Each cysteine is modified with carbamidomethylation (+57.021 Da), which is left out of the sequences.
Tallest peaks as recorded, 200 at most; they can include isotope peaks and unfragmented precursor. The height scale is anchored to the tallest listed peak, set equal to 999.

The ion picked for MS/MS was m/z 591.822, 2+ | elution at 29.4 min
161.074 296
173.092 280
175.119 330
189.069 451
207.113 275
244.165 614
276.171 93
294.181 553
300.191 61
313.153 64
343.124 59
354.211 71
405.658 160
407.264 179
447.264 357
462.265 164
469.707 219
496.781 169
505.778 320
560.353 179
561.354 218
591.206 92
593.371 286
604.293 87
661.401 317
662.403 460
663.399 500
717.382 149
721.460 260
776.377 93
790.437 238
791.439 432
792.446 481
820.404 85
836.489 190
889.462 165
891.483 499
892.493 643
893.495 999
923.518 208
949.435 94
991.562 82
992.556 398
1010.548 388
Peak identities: 294.18 (y2 +FK), 407.26 (y3 +L), 721.46 (y6 +KSV), 836.49 (y7 +D), 923.52 (y8 +S), 462.27 (y8^2+), 1010.55 (y9 +S), 505.78 (y9^2+), 173.09 (b2 +AT), 776.38 (b8), 889.46 (b9 +L), 276.17 (y2-18), 300.19 (int SVL)
Candidate: ATSSDKSVLFK - 99%
Modified residues: none
Molecular formula: C52H87N13O18
Explained intensity: 24%
Protein: Saxitoxin and tetrodotoxin-binding protein 1 (LOC106611802, A0A1S3SU51)
Position in protein: 81-91
Species: Salmo salar
Measured neutral mass: 1181.629 Da

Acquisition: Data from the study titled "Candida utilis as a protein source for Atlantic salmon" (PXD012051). Material from Salmo salar was analysed. Sample details: material: blood plasma. The peptides result from digestion with trypsin. The data come from Q Exactive.